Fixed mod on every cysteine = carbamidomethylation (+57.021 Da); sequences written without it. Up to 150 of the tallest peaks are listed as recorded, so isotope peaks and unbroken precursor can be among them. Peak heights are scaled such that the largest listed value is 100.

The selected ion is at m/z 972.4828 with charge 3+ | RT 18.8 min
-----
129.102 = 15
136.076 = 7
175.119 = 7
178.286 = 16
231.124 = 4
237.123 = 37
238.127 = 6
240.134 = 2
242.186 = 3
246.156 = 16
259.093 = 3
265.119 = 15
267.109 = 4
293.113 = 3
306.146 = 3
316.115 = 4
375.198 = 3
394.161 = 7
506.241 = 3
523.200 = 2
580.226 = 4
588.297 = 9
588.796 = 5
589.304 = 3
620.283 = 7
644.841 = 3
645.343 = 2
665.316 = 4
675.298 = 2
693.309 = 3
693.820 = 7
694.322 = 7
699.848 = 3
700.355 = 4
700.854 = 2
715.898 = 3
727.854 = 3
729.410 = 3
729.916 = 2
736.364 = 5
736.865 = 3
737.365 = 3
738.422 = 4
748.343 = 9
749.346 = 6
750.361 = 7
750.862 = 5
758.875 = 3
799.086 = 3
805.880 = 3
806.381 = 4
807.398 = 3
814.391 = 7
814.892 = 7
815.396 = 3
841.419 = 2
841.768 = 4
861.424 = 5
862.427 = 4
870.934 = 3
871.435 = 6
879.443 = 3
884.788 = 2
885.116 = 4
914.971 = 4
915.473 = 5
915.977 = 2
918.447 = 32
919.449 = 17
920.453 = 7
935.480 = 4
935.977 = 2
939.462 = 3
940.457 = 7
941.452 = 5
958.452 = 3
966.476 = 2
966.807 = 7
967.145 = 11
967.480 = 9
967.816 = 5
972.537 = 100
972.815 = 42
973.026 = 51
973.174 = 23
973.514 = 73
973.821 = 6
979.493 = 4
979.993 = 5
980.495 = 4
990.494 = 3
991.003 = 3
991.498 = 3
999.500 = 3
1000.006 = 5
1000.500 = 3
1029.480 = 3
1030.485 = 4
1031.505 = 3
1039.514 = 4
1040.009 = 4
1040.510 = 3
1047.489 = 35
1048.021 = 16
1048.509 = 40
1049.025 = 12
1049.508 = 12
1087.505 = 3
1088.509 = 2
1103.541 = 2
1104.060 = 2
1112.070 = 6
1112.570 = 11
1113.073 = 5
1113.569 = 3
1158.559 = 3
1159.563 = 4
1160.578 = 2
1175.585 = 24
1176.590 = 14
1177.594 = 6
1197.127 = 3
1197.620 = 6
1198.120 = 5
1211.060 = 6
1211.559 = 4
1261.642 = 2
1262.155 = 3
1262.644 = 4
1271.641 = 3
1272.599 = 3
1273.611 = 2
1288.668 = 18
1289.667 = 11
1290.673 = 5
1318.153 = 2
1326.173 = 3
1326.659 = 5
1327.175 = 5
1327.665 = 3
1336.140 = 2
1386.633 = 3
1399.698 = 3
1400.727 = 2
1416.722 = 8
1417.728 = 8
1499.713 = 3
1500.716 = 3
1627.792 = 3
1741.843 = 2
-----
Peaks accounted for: Imm-Y = 136.08; y1 = 175.12; a2 = 237.12; a2 M+1 = 238.13; internal LK = 242.19; y2 = 246.16; internal EE = 259.09; b2 = 265.12; internal HE = 267.11; internal YE = 293.11; internal EEG = 316.12; y3 = 375.20; b3 = 394.16; y4 = 506.24; b4 = 523.20; b5 = 580.23; y10^2+ = 588.30; y10^2+ M+1 = 588.80; y5 = 620.28; y11^2+ = 644.84; y11^2+ M+1 = 645.34; a6 = 665.32; b6-18 = 675.30; b6 = 693.31; b12^2+ = 693.82; b12^2+ M+1 = 694.32; y12-17^2+ = 700.36; y12-17^2+ M+1 = 700.85; y6 = 748.34; y6 M+1 = 749.35; b13^2+ = 750.36; b13^2+ M+1 = 750.86; b14-17^2+ = 805.88; b14-17^2+ M+1 = 806.38; b14^2+ = 814.39; b14^2+ M+1 = 814.89; b14^2+ M+2 = 815.40; y7 = 861.42; y7 M+1 = 862.43; b15^2+ = 870.93; b15^2+ M+1 = 871.44; y16^2+ = 914.97; y16^2+ M+1 = 915.47; y16^2+ M+2 = 915.98; y8 = 918.45; y8 M+1 = 919.45; y8 M+2 = 920.45; b8-18 = 940.46; b8-18 M+1 = 941.45; precursor-18^3+ = 966.48; precursor-17^3+ = 966.81; precursor-17^3+ M+1 = 967.15; precursor-17^3+ M+2 = 967.48; precursor-17^3+ M+3 = 967.82; y17^2+ = 979.49; y17^2+ M+1 = 979.99; y17^2+ M+2 = 980.50; b17-18^2+ = 990.49; b17-18^2+ M+1 = 991.00; b17-18^2+ M+2 = 991.50; b17^2+ = 999.50; b17^2+ M+1 = 1000.01; b17^2+ M+2 = 1000.50; y9-18 = 1029.48; y9-18 M+1 = 1030.49; y18-17^2+ = 1039.51; y18-17^2+ M+1 = 1040.01; y18-17^2+ M+2 = 1040.51; y9 = 1047.49; y18^2+ = 1048.02; b9 = 1087.51; b9 M+1 = 1088.51; y19^2+ = 1112.07; y19^2+ M+1 = 1112.57; y19^2+ M+2 = 1113.07; y19^2+ M+3 = 1113.57; y10 = 1175.59; y10 M+1 = 1176.59; y10 M+2 = 1177.59; y21^2+ = 1197.13; y21^2+ M+1 = 1197.62; y21^2+ M+2 = 1198.12; y22^2+ = 1261.64; y22^2+ M+1 = 1262.16; y11-17 = 1271.64; b11 = 1272.60; b11 M+1 = 1273.61; y11 = 1288.67; y11 M+1 = 1289.67; y11 M+2 = 1290.67; y23^2+ = 1326.17; b12 = 1386.63; y12-17 = 1399.70; y12 = 1416.72; y12 M+1 = 1417.73; b13 = 1499.71; b13 M+1 = 1500.72
What it could be:
  TYEEGLKHEANNLQLKEGLQNMEAR | 99%
Formula: C123H199N37O43S
Theoretical neutral mass: 2914.4243 Da
Precursor mass error: +0.8 ppm
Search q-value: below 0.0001
From protein: Stress-induced-phosphoprotein 1 (Stip1, Q60864)
Taxon: Mus musculus
Neutral mass: 2914.427 Da

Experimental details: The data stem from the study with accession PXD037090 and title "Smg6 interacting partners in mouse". Taxon: Mus musculus. Adult mouse testis lysate in nondenaturing buffer; IP with anti-SMG6, anti-SMG7 or rabbit IgG on Dynabeads Protein G; washed; nanoLC (C18, 30 min gradient) Orbitrap MS with HCD data-dependent acquisition. Conditions of this sample: material: chromatoid body from testis; genotype: Smg6 germ-cell conditional knockout (Ngn3-Cre); extract: DDX4 immunoprecipitation (chromatoid body isolation). The protease used was trypsin. The spectra come from LTQ Orbitrap Elite, and fragmentation was by HCD.